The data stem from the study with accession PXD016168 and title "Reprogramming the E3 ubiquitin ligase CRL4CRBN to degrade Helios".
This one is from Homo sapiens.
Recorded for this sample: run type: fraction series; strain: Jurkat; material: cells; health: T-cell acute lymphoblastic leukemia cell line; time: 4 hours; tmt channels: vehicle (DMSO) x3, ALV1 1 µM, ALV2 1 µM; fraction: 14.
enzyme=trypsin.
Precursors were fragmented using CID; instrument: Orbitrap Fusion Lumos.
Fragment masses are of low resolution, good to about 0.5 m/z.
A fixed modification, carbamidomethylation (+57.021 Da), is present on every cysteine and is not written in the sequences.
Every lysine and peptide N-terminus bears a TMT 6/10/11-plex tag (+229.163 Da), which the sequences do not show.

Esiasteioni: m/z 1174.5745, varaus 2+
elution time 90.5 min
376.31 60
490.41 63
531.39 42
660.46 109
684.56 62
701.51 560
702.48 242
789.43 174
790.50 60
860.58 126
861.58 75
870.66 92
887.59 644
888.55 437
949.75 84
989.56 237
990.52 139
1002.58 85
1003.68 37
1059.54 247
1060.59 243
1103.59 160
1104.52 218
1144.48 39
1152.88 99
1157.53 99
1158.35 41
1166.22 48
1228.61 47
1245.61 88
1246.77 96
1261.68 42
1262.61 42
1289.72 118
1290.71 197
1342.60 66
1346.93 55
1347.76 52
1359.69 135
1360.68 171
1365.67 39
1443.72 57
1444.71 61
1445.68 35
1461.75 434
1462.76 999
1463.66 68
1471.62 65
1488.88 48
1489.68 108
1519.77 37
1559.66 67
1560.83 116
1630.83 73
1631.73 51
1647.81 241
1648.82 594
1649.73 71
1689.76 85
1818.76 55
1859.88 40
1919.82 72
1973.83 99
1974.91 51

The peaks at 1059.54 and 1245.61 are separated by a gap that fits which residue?
The peaks are 186.07 apart, matching tryptophan (W) with residue mass 186.08.

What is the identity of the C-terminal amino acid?
Lysine, K.

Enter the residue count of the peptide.
17 residues in total.

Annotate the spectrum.
y1 376.31 | y2 490.41 | b3 531.39 | b4 660.46 | y4-17 684.56 | y4 701.51 | y4 M+1 702.48 | b5 789.43 | b5 M+1 790.50 | b6 860.58 | b6 M+1 861.58 | y6 887.59 | y6 M+1 888.55 | b7 989.56 | b7 M+1 990.52 | y7 1002.58 | y7 M+1 1003.68 | y8 1059.54 | b8 1103.59 | y9-17 1228.61 | y9 1245.61 | a9 1261.68 | b9 1289.72 | y10-17 1342.60 | y10 1359.69 | b11-18 1443.72 | b11-17 1444.71 | b11-17 M+1 1445.68 | b11 1461.75 | y11 1488.88 | y12 1559.66 | b13-17 1630.83 | b13-17 M+1 1631.73 | b13 1647.81

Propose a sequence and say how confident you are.
SLTEEAENWGDGEPNNK
Estimated confidence: secure, 99%

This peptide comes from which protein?
L-selectin (SELL, P14151), residues 106 to 122.

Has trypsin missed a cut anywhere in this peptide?
Zero missed sites.

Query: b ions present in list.
b3, b4, b5, b6, b7, b8, b9, b11 and b13.